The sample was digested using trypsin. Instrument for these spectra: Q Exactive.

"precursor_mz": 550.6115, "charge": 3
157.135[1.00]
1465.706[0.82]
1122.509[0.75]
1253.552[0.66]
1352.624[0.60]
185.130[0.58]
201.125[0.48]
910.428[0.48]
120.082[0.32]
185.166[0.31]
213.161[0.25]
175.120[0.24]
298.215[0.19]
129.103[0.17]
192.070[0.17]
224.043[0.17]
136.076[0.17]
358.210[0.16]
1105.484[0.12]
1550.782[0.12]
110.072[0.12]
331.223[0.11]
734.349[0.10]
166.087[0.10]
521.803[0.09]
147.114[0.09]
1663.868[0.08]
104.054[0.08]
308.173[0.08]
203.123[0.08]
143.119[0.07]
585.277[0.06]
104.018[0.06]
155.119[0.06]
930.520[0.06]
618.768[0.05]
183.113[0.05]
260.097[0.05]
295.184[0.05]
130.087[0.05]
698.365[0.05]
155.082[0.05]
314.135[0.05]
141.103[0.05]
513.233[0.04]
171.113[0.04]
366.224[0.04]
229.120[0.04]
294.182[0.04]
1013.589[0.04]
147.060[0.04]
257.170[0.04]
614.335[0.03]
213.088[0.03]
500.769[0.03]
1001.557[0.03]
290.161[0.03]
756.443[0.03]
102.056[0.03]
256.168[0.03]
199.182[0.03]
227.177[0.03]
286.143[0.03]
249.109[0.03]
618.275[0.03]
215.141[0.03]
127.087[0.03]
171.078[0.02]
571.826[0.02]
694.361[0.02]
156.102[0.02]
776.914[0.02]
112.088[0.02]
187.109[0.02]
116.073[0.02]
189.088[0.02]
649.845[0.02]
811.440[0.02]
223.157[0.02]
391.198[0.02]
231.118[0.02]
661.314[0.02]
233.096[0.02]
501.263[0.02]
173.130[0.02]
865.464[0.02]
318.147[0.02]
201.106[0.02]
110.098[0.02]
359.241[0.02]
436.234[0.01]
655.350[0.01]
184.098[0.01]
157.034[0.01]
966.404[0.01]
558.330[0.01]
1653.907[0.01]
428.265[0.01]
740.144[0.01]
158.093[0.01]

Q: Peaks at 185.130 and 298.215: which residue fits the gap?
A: The gap equals 113.085 and corresponds to leucine or isoleucine (L/I), which has a residue mass of 113.084.

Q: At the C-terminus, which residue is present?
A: Arginine, i.e. R.

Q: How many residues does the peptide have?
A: 14 amino acid residues.

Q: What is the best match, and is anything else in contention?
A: AILVMPDTMSMERR, probability 99%

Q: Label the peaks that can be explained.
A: imm E = 102.056 | imm M = 104.054 | imm R-NH3 = 112.088 | a2 = 157.135 | y1-NH3 = 158.093 | y1 = 175.120 | b2 = 185.130 | internal LV-CO = 185.166 | internal IL-CO = 199.182 | internal VM-CO = 203.123 | internal PD = 213.088 | internal LV = 213.161 | internal IL = 227.177 | internal VM = 231.118 | internal TM = 233.096 | b3 = 298.215 | internal PDT = 314.135 | y2 = 331.223 | y8 2+ = 513.233 | y10-H2O 2+ = 618.275 | y10-NH3 2+ = 618.768 | y5-NH3 = 661.314 | y7 = 910.428 | y9-NH3 = 1105.484 | y9 = 1122.509 | y10 = 1253.552 | y11 = 1352.624 | y12 = 1465.706

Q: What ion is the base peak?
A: For m/z 157.135, the assignment is a2: the first 2 residues (AI), charge 1+, minus CO.